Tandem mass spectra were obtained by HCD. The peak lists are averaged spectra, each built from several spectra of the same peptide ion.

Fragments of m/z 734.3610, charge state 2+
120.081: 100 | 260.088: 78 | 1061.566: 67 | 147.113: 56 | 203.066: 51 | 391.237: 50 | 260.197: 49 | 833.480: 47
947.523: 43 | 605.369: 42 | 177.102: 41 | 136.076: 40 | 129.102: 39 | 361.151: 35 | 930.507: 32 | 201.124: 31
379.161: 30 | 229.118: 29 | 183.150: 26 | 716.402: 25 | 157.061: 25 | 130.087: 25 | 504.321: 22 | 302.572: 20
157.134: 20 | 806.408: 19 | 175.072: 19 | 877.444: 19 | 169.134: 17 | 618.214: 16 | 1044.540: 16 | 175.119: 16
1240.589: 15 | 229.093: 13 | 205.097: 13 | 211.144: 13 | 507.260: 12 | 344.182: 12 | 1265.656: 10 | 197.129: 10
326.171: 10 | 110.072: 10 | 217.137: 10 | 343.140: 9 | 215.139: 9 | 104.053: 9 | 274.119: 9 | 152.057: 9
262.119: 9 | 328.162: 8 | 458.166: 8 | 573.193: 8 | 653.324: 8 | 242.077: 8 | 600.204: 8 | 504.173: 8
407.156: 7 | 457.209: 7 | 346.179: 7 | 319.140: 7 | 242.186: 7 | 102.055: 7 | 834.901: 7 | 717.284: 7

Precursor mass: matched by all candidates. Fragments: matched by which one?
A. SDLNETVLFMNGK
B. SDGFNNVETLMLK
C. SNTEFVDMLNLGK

The answer is B. Ion types: b and y; matched: 3 for A, 12 for B and 1 for C.

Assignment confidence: confident, 99%
Peak identities:
y1: 147.113
y2: 260.197
y3: 391.237
y4: 504.321
y5: 605.369
y7: 833.480
y8: 947.523
y9: 1061.566
y11: 1265.656
b2: 203.066
b3: 260.088
b4: 407.156
y1-H2O: 129.102
y1-NH3: 130.087
y2-H2O: 242.186
y6-H2O: 716.402
y9-NH3: 1044.540
b3-H2O: 242.077
b5-NH3: 504.173
b6-NH3: 618.214
b7-NH3: 717.284
a2: 175.072
a4: 379.161
internal GF-CO: 177.102
internal TL-H2O: 197.129
internal VE-CO: 201.124
internal GF: 205.097
internal TL: 215.139
internal NN: 229.093
internal VE: 229.118
internal FN: 262.119
internal GFN: 319.140
internal ETL-H2O: 326.171
internal NNV: 328.162
internal ETL: 344.182
internal TLM: 346.179
internal NNVE: 457.209
Imm-E: 102.055
Imm-M: 104.053
Imm-F: 120.081